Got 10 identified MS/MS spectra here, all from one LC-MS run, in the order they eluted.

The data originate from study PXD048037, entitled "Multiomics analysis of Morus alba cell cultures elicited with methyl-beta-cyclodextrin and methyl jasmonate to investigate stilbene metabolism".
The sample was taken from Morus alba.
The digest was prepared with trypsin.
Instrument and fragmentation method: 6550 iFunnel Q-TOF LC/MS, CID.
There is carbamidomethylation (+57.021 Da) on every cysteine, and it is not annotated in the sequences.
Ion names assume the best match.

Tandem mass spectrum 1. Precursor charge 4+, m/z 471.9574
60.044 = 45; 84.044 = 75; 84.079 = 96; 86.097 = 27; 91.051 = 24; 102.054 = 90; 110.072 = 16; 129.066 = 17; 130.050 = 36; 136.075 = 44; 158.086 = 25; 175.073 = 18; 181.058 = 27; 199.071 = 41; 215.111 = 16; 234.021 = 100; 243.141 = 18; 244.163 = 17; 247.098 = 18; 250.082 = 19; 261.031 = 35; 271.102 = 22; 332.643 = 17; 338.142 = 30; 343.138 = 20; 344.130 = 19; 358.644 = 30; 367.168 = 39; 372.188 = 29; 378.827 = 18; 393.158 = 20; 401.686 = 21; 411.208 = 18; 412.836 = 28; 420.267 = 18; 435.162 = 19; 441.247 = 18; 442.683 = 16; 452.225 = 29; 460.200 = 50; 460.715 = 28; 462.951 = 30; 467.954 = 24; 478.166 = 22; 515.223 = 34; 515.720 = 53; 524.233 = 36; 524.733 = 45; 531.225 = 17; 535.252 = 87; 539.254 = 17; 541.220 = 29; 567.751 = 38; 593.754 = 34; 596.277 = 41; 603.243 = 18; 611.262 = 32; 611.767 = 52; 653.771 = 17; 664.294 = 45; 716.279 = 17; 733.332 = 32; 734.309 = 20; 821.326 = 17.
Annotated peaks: 60.044 Imm-S | 84.044 Imm-E-H2O | 84.079 Imm-K-NH3 | 102.054 Imm-E | 110.072 Imm-H | 136.075 Imm-Y | 215.111 y2-NH3 | 243.141 b2 | 367.168 y7²⁺ | 372.188 b3 | 452.225 y4 | 460.200 y9²⁺ | 515.223 y10-H2O²⁺ | 515.720 y10-NH3²⁺ | 524.233 y10²⁺ | 524.733 y10²⁺ M+1 | 535.252 b4 | 539.254 y5 | 567.751 y11²⁺ | 596.277 y6 | 611.262 y12²⁺ | 664.294 b5 | 733.332 y7 | 734.309 b6-NH3 | 821.326 b7-NH3
Shortlist:
  KNEYESSQGEHGSGYGR | 99%
Error: -1.6 ppm | From protein: Pro-resilin (L484_013569, W9QPR4) | Location: 174-190

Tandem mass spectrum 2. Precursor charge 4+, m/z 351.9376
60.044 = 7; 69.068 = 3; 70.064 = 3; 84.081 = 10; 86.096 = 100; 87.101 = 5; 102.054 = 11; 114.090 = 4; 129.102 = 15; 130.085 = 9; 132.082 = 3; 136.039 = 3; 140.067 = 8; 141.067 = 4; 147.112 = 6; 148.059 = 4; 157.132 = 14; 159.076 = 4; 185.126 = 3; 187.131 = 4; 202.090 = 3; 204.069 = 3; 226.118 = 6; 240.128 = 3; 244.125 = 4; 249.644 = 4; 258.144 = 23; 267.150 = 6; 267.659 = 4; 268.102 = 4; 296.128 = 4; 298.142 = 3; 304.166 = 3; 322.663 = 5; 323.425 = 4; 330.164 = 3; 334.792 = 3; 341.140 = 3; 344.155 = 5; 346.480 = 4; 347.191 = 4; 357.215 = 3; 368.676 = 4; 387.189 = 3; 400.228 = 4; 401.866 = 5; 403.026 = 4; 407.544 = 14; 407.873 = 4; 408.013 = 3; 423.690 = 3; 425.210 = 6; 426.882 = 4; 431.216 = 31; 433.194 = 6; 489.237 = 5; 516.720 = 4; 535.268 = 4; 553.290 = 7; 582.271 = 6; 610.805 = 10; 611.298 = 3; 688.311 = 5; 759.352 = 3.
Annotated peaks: 60.044 Imm-S | 84.081 Imm-K-NH3 | 86.096 Imm-L/I | 87.101 Imm-L/I M+1 | 102.054 Imm-E | 129.102 y1-H2O | 130.085 y1-NH3 | 147.112 y1 | 157.132 a2 | 185.126 b2 | 258.144 y2-H2O | 267.150 y4²⁺ | 330.164 internal LES | 357.215 internal DKL | 387.189 internal EKE | 407.544 y10³⁺ | 423.690 y7-H2O²⁺ | 431.216 y11³⁺ | 489.237 y8²⁺ | 553.290 y9²⁺ | 610.805 y10²⁺
Shortlist:
  LADKLESDEKEK | 99%
Error: +4.9 ppm | From protein: Luminal-binding protein 5 (L484_007819, W9RWI9) | Location: 591-602

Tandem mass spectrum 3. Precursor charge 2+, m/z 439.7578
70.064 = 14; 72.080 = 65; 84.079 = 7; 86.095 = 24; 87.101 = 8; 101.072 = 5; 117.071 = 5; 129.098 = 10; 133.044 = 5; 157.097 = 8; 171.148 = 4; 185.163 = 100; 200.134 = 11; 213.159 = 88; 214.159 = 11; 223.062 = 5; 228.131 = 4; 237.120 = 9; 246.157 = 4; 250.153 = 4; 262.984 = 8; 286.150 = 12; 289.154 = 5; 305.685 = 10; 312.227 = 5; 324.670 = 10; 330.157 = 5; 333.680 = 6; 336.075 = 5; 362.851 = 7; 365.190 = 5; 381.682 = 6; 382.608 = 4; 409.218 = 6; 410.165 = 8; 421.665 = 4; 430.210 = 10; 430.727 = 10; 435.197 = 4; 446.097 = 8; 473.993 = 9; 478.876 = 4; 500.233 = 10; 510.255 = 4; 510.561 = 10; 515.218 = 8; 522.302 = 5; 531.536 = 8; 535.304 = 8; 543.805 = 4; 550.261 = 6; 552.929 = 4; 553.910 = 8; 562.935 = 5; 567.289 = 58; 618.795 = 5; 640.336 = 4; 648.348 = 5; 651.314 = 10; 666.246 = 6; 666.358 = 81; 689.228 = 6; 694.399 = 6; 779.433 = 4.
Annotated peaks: 72.080 Imm-V | 86.095 Imm-L/I | 157.097 internal VG | 185.163 a2 | 213.159 b2 | 246.157 y2 | 312.227 b3 | 333.680 y6²⁺ | 409.218 y3 | 550.261 y5-NH3 | 567.289 y5 | 648.348 y6-H2O | 666.358 y6 | 779.433 y7
Shortlist:
  VLVGTYAR | 95%
Error: -1.3 ppm | From protein: acetylornithine transaminase (L484_016256, W9R2Z0) | Location: 73-80

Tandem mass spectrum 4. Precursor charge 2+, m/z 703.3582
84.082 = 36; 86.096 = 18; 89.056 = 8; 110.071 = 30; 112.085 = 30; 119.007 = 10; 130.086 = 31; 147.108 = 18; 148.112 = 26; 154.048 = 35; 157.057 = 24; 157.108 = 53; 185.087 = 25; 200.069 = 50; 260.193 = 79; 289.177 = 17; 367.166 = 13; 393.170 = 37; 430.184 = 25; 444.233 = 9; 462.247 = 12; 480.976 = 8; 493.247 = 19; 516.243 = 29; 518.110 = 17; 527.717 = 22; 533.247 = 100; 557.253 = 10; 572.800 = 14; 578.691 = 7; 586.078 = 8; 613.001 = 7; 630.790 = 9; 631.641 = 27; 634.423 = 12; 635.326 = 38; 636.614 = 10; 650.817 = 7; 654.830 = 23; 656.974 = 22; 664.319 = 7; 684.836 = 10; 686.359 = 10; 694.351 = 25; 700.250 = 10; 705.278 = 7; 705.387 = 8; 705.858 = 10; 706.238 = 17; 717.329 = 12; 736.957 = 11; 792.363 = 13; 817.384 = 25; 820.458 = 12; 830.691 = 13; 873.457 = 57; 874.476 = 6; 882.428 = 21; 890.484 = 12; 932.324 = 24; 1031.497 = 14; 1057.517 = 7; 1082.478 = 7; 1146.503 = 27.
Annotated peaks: 86.096 Imm-L/I | 112.085 Imm-R-NH3 | 130.086 y1-NH3 | 147.108 y1 | 260.193 y2 | 444.233 y4-H2O | 462.247 y4 | 516.243 b9²⁺ | 533.247 b4 | 694.351 precursor-H2O²⁺ | 717.329 b6 | 873.457 y8 | 1031.497 b9 | 1146.503 b10
Shortlist:
  RFNDPSVQSDIK | 90%
Error: +1.5 ppm | From protein: Heat shock 70 kDa protein 4 (L484_026318, W9R8D4) | Location: 80-91

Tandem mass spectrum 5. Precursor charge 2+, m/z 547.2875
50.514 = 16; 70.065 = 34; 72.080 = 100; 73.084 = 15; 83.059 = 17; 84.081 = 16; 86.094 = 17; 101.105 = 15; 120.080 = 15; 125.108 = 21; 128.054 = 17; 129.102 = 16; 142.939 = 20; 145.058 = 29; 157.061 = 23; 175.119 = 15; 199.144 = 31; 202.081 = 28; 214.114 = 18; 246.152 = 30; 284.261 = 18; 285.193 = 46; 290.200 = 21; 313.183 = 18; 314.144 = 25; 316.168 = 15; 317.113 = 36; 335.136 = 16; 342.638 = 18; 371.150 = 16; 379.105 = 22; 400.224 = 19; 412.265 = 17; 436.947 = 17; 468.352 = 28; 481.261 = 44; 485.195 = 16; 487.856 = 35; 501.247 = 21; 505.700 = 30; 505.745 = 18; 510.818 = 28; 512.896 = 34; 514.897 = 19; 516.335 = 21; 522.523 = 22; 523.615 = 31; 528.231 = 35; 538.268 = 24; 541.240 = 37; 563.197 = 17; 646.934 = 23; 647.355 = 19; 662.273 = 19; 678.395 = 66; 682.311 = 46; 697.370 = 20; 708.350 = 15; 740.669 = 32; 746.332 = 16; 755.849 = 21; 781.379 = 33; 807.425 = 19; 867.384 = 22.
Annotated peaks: 72.080 Imm-V | 73.084 Imm-V M+1 | 120.080 Imm-F | 175.119 y1 | 214.114 b3 | 246.152 y2 | 313.183 b4 | 481.261 y9-H2O²⁺ | 538.268 precursor-H2O²⁺ | 682.311 y6 | 781.379 y7
Shortlist:
  GGVVVSFSDAR | 90%
Error: +3.7 ppm | From protein: Rubisco accumulation factor 1 (L484_024527, W9RQR4) | Location: 337-347

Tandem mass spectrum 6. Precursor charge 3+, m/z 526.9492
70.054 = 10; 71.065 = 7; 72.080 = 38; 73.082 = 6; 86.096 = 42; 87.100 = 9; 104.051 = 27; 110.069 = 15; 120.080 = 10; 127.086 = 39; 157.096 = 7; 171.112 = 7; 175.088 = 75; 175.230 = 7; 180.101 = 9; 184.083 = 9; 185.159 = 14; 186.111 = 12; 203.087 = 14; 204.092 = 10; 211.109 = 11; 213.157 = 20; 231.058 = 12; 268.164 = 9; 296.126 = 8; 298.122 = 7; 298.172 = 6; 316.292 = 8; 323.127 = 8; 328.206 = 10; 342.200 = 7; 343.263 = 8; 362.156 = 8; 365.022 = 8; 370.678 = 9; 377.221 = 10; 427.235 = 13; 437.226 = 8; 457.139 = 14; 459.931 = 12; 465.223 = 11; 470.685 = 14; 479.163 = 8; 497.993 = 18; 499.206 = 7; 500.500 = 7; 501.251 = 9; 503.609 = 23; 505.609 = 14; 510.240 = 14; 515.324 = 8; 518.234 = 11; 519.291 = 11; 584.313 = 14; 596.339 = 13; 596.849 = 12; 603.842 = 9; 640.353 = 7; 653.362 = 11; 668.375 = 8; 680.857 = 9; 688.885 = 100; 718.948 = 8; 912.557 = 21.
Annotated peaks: 86.096 Imm-L/I | 87.100 Imm-L/I M+1 | 104.051 Imm-M | 110.069 Imm-H | 175.088 a2 | 203.087 b2 | 596.339 y11²⁺ | 653.362 y12²⁺ | 688.885 y13²⁺ | 912.557 y8
Shortlist:
  AMANAAHPALILETR | 85%
  none of these | 15%
Error: -5.7 ppm | From protein: nicotinate-nucleotide diphosphorylase (carboxylating) (L484_009961, W9SGV4) | Location: 185-199

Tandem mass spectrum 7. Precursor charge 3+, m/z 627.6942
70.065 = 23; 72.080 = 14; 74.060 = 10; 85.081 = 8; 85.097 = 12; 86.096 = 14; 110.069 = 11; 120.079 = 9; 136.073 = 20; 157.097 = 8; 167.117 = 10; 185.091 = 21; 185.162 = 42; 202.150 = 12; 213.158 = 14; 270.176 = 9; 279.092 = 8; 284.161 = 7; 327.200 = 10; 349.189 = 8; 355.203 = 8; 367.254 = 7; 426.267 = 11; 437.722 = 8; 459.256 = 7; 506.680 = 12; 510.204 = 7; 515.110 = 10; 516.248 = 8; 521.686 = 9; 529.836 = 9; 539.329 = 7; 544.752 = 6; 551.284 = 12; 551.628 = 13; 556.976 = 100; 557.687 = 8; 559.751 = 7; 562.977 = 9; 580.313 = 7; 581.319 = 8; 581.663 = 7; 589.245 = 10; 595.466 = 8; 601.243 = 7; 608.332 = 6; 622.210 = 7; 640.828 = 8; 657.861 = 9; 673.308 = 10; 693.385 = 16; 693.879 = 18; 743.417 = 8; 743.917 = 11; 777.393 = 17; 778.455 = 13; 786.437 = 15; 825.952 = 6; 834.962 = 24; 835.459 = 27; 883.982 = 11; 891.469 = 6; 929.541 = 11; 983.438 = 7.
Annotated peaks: 70.065 Imm-P | 72.080 Imm-V | 74.060 Imm-T | 86.096 Imm-L/I | 110.069 Imm-H | 185.162 a2 | 213.158 b2 | 284.161 internal VPS | 556.976 y16³⁺ | 608.332 y11²⁺ | 657.861 b13²⁺ | 693.385 y13²⁺ | 778.455 y7 | 786.437 y15²⁺ | 825.952 y16-H2O²⁺ | 834.962 y16²⁺ | 835.459 y16²⁺ M+1
Shortlist:
  LVPSVAVQTAHPNPVVPR | 90%
Error: -1.3 ppm | From protein: AT hook motif-containing protein (L484_017834, W9QQE9) | Location: 191-208

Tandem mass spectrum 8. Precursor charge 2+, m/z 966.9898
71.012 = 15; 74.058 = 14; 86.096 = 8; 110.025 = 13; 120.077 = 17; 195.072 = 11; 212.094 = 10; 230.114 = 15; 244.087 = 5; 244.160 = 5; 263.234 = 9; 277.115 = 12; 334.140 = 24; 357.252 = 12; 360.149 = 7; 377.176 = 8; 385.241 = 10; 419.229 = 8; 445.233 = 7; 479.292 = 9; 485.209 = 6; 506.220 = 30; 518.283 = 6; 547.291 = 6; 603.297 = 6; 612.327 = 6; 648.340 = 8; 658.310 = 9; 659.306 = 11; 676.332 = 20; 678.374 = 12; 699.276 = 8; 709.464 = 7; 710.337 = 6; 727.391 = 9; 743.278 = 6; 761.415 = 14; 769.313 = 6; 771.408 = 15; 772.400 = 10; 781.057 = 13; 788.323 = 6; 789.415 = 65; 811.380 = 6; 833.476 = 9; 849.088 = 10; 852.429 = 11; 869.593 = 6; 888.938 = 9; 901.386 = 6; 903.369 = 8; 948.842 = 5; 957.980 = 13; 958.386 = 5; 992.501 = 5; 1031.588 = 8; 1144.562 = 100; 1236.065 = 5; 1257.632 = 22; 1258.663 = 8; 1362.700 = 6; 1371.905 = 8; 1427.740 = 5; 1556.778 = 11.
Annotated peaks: 74.058 a1 | 86.096 Imm-L/I | 120.077 Imm-F | 230.114 b2 | 244.160 y2 | 277.115 internal FE | 334.140 internal FEG | 357.252 y3 | 360.149 b3-NH3 | 377.176 b3 | 506.220 b4 | 658.310 b6-H2O | 659.306 b6-NH3 | 676.332 b6 | 761.415 a7 | 771.408 b7-H2O | 772.400 b7-NH3 | 789.415 b7 | 852.429 y15²⁺ | 957.980 precursor-H2O²⁺ | 1144.562 y10 | 1257.632 y11 | 1427.740 y13 | 1556.778 y14
Shortlist:
  TQFEGLLPNGNFEELPK | 90%
Error: +1.1 ppm | From protein: DUF642 domain-containing protein (L484_003208, W9RT32) | Location: 32-48

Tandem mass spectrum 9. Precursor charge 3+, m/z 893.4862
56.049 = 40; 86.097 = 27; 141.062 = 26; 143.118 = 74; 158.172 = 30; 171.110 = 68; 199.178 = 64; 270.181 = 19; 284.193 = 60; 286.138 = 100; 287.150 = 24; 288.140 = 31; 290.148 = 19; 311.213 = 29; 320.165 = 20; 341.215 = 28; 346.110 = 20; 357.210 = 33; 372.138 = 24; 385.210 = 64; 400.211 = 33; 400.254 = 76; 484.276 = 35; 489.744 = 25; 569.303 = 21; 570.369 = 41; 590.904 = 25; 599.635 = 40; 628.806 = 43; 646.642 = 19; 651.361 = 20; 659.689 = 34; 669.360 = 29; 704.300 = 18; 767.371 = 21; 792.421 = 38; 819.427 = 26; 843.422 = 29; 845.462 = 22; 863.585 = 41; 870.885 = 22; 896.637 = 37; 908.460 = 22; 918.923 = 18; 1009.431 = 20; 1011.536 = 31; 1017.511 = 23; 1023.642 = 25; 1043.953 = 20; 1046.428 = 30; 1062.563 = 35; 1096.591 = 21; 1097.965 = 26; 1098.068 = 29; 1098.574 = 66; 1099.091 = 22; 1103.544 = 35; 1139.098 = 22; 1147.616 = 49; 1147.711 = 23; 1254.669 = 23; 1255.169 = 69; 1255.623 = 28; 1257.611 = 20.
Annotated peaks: 86.097 Imm-L/I | 143.118 a2 | 171.110 b2 | 270.181 internal VVA | 286.138 b3 | 290.148 y2 | 341.215 internal VQL | 357.210 a4 | 385.210 b4 | 400.254 internal AISK | 484.276 b5 | 669.360 b7 | 792.421 y14²⁺ | 819.427 y15-NH3²⁺ | 845.462 b17-NH3²⁺ | 1062.563 y19²⁺ | 1098.068 y20²⁺ | 1098.574 y20²⁺ M+1 | 1139.098 y21-NH3²⁺ | 1147.616 y21²⁺ | 1254.669 y23²⁺ | 1255.623 y11
Shortlist:
  AVDVVANELIAISKPGEVDQVQLDR | 90%
Error: +3.0 ppm | From protein: Complex III subunit II (a-MPP, Q948V5) | Location: 395-419

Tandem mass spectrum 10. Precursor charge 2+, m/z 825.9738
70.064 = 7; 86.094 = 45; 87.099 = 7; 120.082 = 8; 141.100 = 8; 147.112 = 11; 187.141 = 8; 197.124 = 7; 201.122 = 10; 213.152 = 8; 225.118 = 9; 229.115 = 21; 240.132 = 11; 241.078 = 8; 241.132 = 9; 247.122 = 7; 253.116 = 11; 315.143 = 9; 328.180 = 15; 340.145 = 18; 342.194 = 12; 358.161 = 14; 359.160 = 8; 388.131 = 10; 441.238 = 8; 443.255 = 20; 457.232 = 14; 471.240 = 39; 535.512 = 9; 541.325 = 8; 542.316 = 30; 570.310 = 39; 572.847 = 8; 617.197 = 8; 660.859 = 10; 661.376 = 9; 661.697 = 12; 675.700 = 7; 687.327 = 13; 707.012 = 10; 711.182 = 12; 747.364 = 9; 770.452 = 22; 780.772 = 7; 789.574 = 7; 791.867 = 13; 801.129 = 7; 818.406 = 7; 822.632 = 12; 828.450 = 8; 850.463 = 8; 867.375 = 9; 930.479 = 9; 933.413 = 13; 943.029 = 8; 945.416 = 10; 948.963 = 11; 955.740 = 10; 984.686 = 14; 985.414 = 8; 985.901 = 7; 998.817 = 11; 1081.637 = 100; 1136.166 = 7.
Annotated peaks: 70.064 Imm-P | 86.094 Imm-L/I | 87.099 Imm-L/I M+1 | 340.145 b3-H2O | 358.161 b3 | 471.240 b4 | 541.325 y10²⁺ | 542.316 a5 | 570.310 b5 | 770.452 y7 | 1081.637 y10
Shortlist:
  ELDLVPTIPQVSIAR | 90%
Error: -1.3 ppm | From protein: Ferritin (L484_006935, W9QDL9) | Location: 71-85